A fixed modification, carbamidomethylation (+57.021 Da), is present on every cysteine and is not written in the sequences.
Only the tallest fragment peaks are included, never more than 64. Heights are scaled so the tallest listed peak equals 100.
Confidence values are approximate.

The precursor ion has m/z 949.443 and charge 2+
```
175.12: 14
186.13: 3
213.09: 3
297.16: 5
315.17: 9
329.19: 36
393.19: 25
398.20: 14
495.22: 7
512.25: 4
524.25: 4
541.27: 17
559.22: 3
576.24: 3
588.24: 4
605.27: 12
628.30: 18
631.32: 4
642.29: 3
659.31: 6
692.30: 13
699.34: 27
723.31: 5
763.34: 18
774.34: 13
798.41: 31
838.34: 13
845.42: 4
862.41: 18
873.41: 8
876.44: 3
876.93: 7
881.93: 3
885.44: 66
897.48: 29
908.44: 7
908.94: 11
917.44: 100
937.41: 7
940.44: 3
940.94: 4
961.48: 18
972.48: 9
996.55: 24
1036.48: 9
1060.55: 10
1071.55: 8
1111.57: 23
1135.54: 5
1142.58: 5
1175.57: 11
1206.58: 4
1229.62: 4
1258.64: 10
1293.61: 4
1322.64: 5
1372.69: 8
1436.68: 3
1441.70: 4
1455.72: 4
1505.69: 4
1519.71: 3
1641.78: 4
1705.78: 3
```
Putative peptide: KGEM(ox)NFDVVVASPDAM(ox)R - high
PTMs: oxidation on M4 and oxidation on M16; Calculated mass: 1896.8710 Da; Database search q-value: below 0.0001; Species: Aliivibrio salmonicida; Order taken from the database: K1-G2, P13-D14, A15-M16
Peaks accounted for: 175.12 [y1]; 186.13 [b2]; 297.16 [b3-H2O]; 315.17 [b3]; 329.19 [y3-CH4SO]; 393.19 [y3]; 398.20 [b4-CH4SO]; 512.25 [b5-CH4SO]; 541.27 [y5-CH4SO]; 559.22 [b5-NH3]; 576.24 [b5]; 588.24 [y5-NH3]; 605.27 [y5]; 628.30 [y6-CH4SO]; 659.31 [b6-CH4SO]; 692.30 [y6]; 699.34 [y7-CH4SO]; 723.31 [b6]; 763.34 [y7]; 774.34 [b7-CH4SO]; 798.41 [y8-CH4SO]; 838.34 [b7]; 862.41 [y8]; 873.41 [b8-CH4SO]; 897.48 [y9-CH4SO]; 917.44 [precursor-CH4SO++]; 937.41 [b8]; 940.44 [precursor-H2O++]; 940.94 [precursor-NH3++]; 961.48 [y9]; 972.48 [b9-CH4SO]; 996.55 [y10-CH4SO]; 1036.48 [b9]; 1060.55 [y10]; 1071.55 [b10-CH4SO]; 1111.57 [y11-CH4SO]; 1135.54 [b10]; 1142.58 [b11-CH4SO]; 1175.57 [y11]; 1206.58 [b11]; 1229.62 [b12-CH4SO]; 1258.64 [y12-CH4SO]; 1293.61 [b12]; 1322.64 [y12]; 1372.69 [y13-CH4SO]; 1436.68 [y13]; 1441.70 [b14-CH4SO]; 1505.69 [b14]; 1519.71 [y14-CH4SO]; 1705.78 [y16-CH4SO]

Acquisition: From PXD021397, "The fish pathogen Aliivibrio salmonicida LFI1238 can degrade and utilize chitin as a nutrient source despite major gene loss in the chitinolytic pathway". The sample material stems from Aliivibrio salmonicida LFI1238. The sample: strain: LFI1238; medium: minimal medium with 1% beta-chitin as sole carbon source; time: mid-exponential phase. Enzyme: trypsin. The instrument in this experiment was Q Exactive; ions were fragmented by HCD.